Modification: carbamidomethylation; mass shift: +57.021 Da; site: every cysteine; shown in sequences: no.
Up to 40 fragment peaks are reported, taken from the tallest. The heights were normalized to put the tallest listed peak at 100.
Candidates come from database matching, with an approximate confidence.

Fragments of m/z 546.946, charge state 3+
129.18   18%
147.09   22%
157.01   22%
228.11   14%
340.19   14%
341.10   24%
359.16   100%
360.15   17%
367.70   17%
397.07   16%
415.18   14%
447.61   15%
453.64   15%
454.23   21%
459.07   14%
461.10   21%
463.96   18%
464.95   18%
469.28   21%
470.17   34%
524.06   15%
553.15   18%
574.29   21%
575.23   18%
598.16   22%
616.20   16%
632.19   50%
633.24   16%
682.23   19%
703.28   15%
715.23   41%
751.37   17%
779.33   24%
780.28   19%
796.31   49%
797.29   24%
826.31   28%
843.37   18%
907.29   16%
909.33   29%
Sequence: QLVHNGFQVEQPDK
Probability correct: 0.99
Mods: none
Calculated mass: 1637.8162 Da
Bond coverage: 6 of 13
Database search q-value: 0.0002
Source protein: Alpha-1,4 glucan phosphorylase (Tery_0218, Q119W7)
Position in protein: 171-184
Organism: Trichodesmium erythraeum
Precursor neutral mass: 1637.816 Da
What each peak is: 359.16 (y3+), 796.31 (b7+), 715.23 (y6+), 470.17 (y4-NH3+), 826.31 (y7-NH3+), 341.10 (b3+ or y3-H2O+), 797.29 (b7+ isotope), 779.33 (b7-NH3+), 147.09 (y1+), 574.29 (b5-H2O+), 843.37 (y7+), 360.15 (y3+ isotope), 616.20 (y5+), 453.64 (b8-H2O++), 524.06 (y9++)

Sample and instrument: Derived from Trichodesmium erythraeum IMS101. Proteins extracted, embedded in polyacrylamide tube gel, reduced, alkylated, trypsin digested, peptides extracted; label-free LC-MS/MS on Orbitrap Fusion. Conditions of this sample: strain: IMS101. Protein cleavage by trypsin. Analysis was carried out on Orbitrap Fusion. The fragment scans are low resolution (about ±0.5 m/z).